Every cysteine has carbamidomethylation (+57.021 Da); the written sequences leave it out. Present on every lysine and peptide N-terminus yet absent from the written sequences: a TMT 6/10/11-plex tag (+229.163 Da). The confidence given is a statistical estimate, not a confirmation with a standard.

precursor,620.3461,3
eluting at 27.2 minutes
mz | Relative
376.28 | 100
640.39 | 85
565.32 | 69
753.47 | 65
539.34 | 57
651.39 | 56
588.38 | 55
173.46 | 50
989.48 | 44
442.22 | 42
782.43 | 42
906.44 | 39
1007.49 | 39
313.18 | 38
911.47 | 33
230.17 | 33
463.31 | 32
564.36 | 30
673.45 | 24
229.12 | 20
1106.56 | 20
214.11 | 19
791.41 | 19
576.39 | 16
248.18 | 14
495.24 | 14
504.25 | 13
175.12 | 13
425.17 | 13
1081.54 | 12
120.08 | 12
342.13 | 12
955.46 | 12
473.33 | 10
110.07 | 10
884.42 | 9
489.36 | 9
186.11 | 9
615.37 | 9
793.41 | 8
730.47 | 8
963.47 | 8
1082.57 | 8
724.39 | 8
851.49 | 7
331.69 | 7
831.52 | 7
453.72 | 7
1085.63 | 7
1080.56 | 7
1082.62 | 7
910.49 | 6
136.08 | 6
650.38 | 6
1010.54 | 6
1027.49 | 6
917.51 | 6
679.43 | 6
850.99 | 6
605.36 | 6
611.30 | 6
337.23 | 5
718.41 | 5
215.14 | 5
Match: TSFPEDTVITYK - 0.99
Modifications: only the fixed ones
Elemental formula: C80[13C]8H137N15[15N]2O26
Monoisotopic mass: 1858.0130 Da
Precursor error: +1.9 ppm
Intensity explained: 44%
Bonds covered: 8 of 11
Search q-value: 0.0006
Order not shown by the fragments: T1-F3, P4-E5
Peak identities:
| m/z | ion |
|---|---|
| 120.08 | Imm-F |
| 136.08 | Imm-Y |
| 215.14 | internal IT |
| 230.17 | tag ion |
| 342.13 | internal PED |
| 376.28 | y1 |
| 539.34 | y2 |
| 565.32 | b3 |
| 640.39 | y3 |
| 753.47 | y4 |
| 791.41 | b5 |
| 906.44 | b6 |
| 989.48 | b7-H2O |
| 1007.49 | b7 |
| 1106.56 | b8 |

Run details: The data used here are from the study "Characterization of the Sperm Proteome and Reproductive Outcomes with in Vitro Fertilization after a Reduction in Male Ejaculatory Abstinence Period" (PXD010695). The sample was prepared from Homo sapiens. Sample details: material: sperm from semen; clinical group: normal. Enzyme used for proteolysis: trypsin. Acquisition details: instrument Orbitrap Fusion, fragmentation HCD.